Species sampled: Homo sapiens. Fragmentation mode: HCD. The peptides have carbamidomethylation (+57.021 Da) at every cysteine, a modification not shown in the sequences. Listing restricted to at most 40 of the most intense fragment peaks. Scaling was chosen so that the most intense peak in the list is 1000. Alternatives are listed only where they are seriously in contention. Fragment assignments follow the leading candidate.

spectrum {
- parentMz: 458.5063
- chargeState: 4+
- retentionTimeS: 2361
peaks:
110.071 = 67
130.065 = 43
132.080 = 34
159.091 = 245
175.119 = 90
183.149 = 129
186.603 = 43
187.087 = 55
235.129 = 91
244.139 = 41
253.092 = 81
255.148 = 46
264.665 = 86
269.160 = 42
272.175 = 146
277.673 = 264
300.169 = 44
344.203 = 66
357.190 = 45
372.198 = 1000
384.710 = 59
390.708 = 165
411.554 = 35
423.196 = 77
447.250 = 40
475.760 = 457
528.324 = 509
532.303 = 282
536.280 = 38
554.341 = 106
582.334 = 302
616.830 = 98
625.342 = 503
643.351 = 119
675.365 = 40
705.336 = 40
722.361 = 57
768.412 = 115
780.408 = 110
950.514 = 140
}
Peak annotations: 372.198 b3 | 528.324 y4 | 625.342 y10++ | 475.760 y8++ | 582.334 b5 | 532.303 y9++ | 159.091 imm W | 390.708 y6++ | 272.175 internal-IW-CO | 950.514 y8 | 643.351 y5 | 768.412 b6 | 780.408 y6 | 554.341 a5 | 616.830 y10-NH3++ | 235.129 b4++ | 175.119 y1 | 264.665 y4++ | 253.092 internal-HD | 423.196 internal-GLHD | 110.071 imm H | 344.203 a3 | 384.710 b6++ | 357.190 internal-WIG | 300.169 internal-IW | 186.603 b3++ | 244.139 b2 | 447.250 y7++
Possible peptides:
#1 RSQPIWIGLHDPQKR (99%)
PTMs: none
Chemical formula: C82H131N27O21
Calculated monoisotopic mass: 1830.0013 Da
Explained intensity: 86%
Protein match: Regenerating islet-derived protein 4 (REG4, Q9BYZ8)
Residues: 88-102
Protein's organism: Homo sapiens
Residues the ladder does not order: R1-S2, P12-K14